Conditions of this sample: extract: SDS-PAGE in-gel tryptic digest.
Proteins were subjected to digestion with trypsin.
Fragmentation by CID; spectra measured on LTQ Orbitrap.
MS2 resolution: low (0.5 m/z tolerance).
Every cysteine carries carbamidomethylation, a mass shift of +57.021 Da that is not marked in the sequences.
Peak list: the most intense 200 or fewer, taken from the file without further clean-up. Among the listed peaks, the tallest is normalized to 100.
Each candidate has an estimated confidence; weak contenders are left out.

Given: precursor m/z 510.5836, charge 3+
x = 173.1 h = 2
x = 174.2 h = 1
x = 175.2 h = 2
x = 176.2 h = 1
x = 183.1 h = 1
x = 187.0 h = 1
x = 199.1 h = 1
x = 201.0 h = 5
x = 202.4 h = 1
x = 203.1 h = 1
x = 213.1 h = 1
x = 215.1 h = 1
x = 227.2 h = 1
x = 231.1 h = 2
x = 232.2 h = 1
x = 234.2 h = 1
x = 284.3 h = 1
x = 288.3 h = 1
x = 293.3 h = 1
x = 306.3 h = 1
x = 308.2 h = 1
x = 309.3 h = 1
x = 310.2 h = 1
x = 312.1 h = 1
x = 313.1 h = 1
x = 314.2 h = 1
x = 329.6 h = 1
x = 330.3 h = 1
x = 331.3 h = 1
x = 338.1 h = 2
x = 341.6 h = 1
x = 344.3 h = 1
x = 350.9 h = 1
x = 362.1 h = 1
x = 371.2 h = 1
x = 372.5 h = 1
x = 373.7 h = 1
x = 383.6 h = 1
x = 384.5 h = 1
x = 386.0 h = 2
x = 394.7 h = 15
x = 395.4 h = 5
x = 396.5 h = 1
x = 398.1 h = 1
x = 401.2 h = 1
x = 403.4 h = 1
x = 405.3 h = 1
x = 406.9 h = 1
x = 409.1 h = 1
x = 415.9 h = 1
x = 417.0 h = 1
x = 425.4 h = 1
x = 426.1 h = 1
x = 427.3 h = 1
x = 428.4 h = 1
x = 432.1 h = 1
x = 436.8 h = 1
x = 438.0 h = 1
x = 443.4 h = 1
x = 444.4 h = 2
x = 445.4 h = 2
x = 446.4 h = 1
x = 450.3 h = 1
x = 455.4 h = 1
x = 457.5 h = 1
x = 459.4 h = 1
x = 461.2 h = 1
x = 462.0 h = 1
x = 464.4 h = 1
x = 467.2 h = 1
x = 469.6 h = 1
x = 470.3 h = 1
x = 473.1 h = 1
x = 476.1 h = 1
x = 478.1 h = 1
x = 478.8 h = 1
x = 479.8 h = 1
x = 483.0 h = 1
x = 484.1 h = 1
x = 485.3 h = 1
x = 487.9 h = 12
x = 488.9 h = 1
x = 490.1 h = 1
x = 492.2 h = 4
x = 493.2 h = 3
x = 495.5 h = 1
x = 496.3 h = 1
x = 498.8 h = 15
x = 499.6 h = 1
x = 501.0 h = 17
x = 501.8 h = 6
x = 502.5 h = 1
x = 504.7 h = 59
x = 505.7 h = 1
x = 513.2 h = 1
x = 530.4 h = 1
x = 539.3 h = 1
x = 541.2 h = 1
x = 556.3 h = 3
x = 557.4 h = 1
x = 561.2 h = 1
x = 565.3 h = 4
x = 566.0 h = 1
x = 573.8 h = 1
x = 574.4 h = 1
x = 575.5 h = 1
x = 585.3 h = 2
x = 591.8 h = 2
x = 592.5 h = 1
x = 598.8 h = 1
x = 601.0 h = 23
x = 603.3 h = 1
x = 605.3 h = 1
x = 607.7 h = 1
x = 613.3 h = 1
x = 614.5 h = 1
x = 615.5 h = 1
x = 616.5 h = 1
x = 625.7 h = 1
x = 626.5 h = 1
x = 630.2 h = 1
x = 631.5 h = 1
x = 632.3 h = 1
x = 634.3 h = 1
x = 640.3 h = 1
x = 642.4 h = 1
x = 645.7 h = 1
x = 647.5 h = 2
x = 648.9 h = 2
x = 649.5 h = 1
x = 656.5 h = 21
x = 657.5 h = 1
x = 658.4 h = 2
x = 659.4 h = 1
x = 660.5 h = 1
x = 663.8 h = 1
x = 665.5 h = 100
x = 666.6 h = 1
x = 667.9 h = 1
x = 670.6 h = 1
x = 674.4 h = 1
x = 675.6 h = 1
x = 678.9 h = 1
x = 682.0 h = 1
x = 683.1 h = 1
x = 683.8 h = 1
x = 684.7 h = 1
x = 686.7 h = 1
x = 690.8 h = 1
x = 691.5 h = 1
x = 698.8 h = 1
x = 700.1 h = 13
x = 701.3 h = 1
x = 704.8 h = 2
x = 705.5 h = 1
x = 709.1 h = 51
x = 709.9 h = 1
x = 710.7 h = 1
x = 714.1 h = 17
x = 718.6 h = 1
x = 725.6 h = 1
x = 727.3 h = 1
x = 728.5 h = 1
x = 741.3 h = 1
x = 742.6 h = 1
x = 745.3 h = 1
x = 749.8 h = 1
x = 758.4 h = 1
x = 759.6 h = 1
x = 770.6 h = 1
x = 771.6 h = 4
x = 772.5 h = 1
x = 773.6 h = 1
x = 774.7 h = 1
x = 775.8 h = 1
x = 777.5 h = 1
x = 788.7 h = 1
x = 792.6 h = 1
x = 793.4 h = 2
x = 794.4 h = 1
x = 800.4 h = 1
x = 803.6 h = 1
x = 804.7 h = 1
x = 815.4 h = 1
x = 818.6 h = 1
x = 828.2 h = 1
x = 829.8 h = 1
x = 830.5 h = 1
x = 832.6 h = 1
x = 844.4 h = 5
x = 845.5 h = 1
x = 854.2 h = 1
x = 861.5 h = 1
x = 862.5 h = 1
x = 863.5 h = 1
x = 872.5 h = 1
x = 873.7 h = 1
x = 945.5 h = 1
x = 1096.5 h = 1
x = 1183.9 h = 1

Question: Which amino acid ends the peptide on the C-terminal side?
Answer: It is lysine (K).

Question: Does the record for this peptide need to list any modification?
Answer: None.

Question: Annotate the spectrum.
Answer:
- 201.0: b2
- 501.0: y9^2+
- 504.7: prec-18^3+
- 556.3: y10-18^2+
- 565.3: y10^2+
- 601.0: y11^2+
- 656.5: y12-18^2+
- 658.4: b6
- 659.4: b6 13C
- 665.5: y12^2+
- 700.1: y13-18^2+ or y6
- 709.1: y13^2+
- 771.6: y7
- 772.5: y7 13C

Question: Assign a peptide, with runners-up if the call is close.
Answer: LSEAEQTADTLHSK
ID confidence: firm

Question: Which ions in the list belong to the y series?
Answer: y7, y9, y10, y11, y12 and y13.

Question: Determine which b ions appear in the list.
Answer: b2 and b6.

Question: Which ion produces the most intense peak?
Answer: m/z 665.5 = y12^2+; the last 12 residues (EAEQTADTLHSK), charge 2+.